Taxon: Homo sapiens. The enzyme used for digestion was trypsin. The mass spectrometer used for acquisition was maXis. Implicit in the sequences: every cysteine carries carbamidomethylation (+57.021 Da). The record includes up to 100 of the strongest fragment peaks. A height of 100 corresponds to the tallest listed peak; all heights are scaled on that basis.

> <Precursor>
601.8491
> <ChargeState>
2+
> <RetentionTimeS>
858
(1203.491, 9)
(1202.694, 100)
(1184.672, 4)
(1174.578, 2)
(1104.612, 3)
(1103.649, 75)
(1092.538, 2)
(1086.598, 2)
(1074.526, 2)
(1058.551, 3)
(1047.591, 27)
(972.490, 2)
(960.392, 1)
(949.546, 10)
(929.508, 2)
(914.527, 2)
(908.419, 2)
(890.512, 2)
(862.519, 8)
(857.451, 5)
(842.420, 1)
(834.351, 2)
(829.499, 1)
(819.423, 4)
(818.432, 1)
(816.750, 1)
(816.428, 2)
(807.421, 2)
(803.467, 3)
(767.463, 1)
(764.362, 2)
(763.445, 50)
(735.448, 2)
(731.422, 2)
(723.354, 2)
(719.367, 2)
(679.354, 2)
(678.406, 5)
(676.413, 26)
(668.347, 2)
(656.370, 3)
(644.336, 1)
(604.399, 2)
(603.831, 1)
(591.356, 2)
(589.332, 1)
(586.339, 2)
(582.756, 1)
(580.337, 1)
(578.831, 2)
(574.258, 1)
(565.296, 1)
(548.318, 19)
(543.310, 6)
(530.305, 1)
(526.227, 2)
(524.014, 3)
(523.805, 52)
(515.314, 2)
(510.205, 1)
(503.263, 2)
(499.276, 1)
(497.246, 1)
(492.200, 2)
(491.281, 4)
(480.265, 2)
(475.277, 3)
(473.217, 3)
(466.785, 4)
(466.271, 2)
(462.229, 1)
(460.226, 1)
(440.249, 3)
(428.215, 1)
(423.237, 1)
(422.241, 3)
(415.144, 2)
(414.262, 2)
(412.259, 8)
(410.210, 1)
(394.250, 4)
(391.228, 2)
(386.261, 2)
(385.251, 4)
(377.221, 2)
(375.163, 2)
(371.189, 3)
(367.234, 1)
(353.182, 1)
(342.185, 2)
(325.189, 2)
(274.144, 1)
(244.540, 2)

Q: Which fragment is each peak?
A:
385.251 y3 +PLR
548.318 y4 +Y
676.413 y5 +K
763.445 y6 +S
862.519 y7 +V
949.546 y8 +S
475.277 y8++
523.805 y9++ +P
440.249 b5
818.432 b8 +SKY
530.305 y4-H2O
466.271 y8-H2O++
1086.598 y10-NH3
543.310 y10-H2O++
422.241 b5-H2O
1202.694 prec
371.189 internal PSVS

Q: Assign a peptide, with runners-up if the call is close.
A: VGPSVSKYPLR, 99%

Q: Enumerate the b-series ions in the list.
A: b5 and b8.